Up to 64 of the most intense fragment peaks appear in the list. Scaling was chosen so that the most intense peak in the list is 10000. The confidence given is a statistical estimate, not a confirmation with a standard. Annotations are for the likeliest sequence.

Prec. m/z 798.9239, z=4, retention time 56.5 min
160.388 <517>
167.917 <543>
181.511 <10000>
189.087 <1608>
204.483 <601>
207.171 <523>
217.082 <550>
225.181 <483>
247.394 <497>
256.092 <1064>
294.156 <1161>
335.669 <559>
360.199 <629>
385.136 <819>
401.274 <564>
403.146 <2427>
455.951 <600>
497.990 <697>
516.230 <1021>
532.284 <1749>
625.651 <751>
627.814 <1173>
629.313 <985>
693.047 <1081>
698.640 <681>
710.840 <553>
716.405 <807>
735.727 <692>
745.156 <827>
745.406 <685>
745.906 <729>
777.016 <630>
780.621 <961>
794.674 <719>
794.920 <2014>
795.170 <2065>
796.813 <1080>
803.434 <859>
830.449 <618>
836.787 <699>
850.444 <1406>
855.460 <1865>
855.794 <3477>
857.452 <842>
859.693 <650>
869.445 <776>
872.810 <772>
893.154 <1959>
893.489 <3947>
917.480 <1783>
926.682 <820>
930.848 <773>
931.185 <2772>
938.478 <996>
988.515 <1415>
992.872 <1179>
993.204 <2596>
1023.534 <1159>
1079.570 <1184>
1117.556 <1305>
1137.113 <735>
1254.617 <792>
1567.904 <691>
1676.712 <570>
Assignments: 360.199 (y3+ +GQR); 532.284 (y5+ +AT); 716.405 (y7+ +AI); 830.449 (y8+ +N); 917.480 (y9+ +S); 988.515 (y10+ +A); 1117.556 (y11+ +E); 1254.617 (y12+ +H); 627.814 (y12++); 869.445 (y17++); 625.651 (y18+++ +H); 1079.570 (y21++ +IGL); 803.434 (y23+++ +HI); 855.460 (y25+++ +GV); 893.154 (y26+++ +L); 930.848 (y27+++ +I); 992.872 (y29+++ +GE); 217.082 (b2+ +DT); 403.146 (b4+ +GE); 516.230 (b5+ +I); 629.313 (b6+ +L); 735.727 (b21+++); 256.092 (b3-H2O+); 385.136 (b4-H2O+); 189.087 (a2+); 794.674 (precursor-NH3++++); 294.156 (int. GVH); 794.920 (precursor-NH3++++ M+1); 795.170 (precursor-NH3++++ M+2); 855.794 (y25+++ M+1); 893.489 (y26+++ M+1); 993.204 (y29+++ M+1)
Sequence: DTGEILGVHIIGLHAADLIHEASNAIATGQR [almost certain, 99%]
Modified residues: none | Formula: C138H226N42O45 | Monoisotopic mass: 3191.6687 Da | Precursor mass error: -0.7 ppm | Backbone bonds with an ion: 16 of 30 | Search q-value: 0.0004 | Precursor neutral mass: 3191.666 Da | Order not fixed by the main ion series: D1-T2, G3-E4, G7-V8, H9-I10, I11-L13, A15-I19, A25-I26, A27-T28, G29-R31

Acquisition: The sample was taken from Chlamydomonas reinhardtii. Deciliated cilia cross-linked in situ with 1 mM DSSO, acetone precipitated, reduced, alkylated, digested with trypsin/LysC, C18 desalted, fractionated by Superdex 30 size exclusion chromatography; Orbitrap Eclipse LC-MS with FAIMS at several compensation voltages. Proteolysis: trypsin. The mass spectrometer used for acquisition was Orbitrap Eclipse.